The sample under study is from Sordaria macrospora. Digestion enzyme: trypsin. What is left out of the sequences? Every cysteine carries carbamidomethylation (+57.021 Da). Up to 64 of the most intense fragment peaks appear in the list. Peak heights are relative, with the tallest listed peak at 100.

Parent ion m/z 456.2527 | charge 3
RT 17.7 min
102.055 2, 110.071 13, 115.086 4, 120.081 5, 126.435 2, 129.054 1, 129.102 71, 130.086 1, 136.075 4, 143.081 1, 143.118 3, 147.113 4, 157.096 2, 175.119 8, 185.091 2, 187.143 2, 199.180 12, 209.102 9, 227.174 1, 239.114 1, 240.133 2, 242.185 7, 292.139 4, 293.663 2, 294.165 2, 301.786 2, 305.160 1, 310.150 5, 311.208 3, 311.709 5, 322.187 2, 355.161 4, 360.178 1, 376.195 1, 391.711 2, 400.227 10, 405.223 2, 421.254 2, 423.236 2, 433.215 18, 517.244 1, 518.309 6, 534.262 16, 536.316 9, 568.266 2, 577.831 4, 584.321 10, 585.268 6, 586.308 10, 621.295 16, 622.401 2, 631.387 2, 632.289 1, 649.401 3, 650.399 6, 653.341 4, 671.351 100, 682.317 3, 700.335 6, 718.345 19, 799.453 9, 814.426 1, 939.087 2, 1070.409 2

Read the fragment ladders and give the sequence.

With m/z 456.2527 and charge 3+, the precursor has a neutral mass of 1365.736 Da.

Series: y; read from: C-terminus; start: water plus a proton (19.018):
y1 175.119: +156.101 = R
y3 376.195: +201.076 = a gap, perhaps N + S
y4 433.215: +57.020 = G
y5 534.262: +101.047 = T
y6 621.295: +87.033 = S
y7 718.345: +97.050 = P
MH+ minus the last y ion: 648.40 = an unassigned stretch

Stepping through the b ions from the N-terminus, beginning from a proton (1.007):
b2 227.174: +226.167 = tentatively L/I + L/I
b(n) 536.316: +309.142 = an unassigned stretch
b(n) 649.401: +113.085 = L/I

Result: <226.167><309.142>LPSTG<201.076>R, incomplete where a mass is shown. I and L are not distinguished.

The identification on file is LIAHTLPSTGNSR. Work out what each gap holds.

226.167 = LI (calculated 226.168)
309.142 = AHT (calculated 309.144)
201.076 = NS (calculated 201.075)
The whole peptide comes to 1365.736 Da, against 1365.736 measured.

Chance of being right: 99%
Ions assigned:
| m/z | ion |
|---|---|
| 110.07 | imm H |
| 175.12 | y1 |
| 199.18 | a2 |
| 227.17 | b2 |
| 292.14 | int(AHT-H2O) |
| 310.15 | int(AHT) |
| 322.19 | int(IAH) |
| 376.20 | y3 |
| 423.24 | int(IAHT) |
| 433.22 | y4 |
| 517.24 | y5-NH3 |
| 518.31 | b5-H2O |
| 534.26 | y5 |
| 536.32 | b5 |
| 621.30 | y6 |
| 631.39 | b6-H2O |
| 649.40 | b6 |
| 700.34 | y7-H2O |
| 718.35 | y7 |